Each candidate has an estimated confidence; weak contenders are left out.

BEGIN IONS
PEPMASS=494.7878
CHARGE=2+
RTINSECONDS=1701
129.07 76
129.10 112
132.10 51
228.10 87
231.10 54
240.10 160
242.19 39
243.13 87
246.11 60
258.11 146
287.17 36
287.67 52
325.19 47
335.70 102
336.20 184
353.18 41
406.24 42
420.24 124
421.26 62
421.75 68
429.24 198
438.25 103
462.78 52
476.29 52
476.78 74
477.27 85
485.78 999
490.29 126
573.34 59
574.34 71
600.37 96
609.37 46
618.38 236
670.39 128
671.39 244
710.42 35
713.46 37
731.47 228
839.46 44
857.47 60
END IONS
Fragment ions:
precursor-H2O++ 485.78
y5 618.38
y6 731.47
b7++ 429.24
b2-H2O 240.10
b2 258.11
y4 490.29
b7-H2O++ 420.24
y5-H2O 600.37
y2-H2O 243.13
y7-NH3++ 421.75
y7-H2O++ 421.26
b7 857.47
internal TE 231.10
y1 132.10
b5-H2O 609.37
b7-H2O 839.46
b3-H2O 353.18
internal IK 242.19
y6-H2O 713.46
b6-H2O 710.42
Candidate peptides:
1. EQIKKTEL (prob. 98%)
Mods: none; Theoretical neutral mass: 987.5601 Da; Precursor mass error: +1.0 ppm; Matched intensity: 64%; Bonds covered: 4 of 7; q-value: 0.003; From protein: Eukaryotic translation initiation factor 3 subunit A (EIF3A, Q14152); Location: 641-648; Organism: Homo sapiens; Order taken from the database: E1-Q2, K5-E7

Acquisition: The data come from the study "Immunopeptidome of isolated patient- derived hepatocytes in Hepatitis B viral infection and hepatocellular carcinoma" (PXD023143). The sample derives from Homo sapiens. Recorded for this sample: extract: HLA-I bound peptides (immunoprecipitation). There was no protease digestion in this experiment. Tandem mass spectra were obtained on Orbitrap Fusion Lumos by means of HCD fragmentation.